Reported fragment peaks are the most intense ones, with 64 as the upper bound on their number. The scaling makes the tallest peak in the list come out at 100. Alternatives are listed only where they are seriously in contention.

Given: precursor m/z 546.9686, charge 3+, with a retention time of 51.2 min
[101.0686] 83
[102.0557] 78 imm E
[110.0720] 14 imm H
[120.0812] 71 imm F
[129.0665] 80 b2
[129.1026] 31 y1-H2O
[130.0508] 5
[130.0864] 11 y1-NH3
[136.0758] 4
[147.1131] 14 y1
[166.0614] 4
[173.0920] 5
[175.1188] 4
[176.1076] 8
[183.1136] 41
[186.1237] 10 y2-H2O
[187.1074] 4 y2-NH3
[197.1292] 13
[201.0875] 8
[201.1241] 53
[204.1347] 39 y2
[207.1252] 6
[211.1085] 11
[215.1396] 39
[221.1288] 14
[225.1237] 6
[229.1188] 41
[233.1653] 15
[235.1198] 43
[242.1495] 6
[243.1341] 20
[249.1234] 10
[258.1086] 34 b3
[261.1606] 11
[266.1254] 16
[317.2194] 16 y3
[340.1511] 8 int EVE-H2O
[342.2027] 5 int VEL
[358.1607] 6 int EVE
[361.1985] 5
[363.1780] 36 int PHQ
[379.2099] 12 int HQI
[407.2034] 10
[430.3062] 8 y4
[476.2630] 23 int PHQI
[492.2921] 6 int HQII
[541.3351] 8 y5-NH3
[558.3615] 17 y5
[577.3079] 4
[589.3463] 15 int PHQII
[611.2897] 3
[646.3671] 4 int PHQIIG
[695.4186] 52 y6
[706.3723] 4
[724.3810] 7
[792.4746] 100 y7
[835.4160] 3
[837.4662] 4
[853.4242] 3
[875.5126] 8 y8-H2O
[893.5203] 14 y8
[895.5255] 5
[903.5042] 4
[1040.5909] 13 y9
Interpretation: GAEVELFTPHQIIGK
Confidence in the match: 0.99
Runners-up: nothing close
Modifications: none; Mass error: +3.8 ppm; Share of listed intensity explained: 59%; Cleavages seen: 11 of 14; Source protein: DUF4139 domain-containing protein (HMPREF9195_00629, A0AA87TFT8); Position in protein: 119-133; Observed mass: 1637.884 Da; Residues whose order the peaks leave open: G1-A2, V4-L6

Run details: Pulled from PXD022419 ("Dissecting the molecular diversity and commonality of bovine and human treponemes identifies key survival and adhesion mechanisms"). The sample: material: cell pellet. Protein digestion was performed with trypsin. The spectra were recorded on Q Exactive.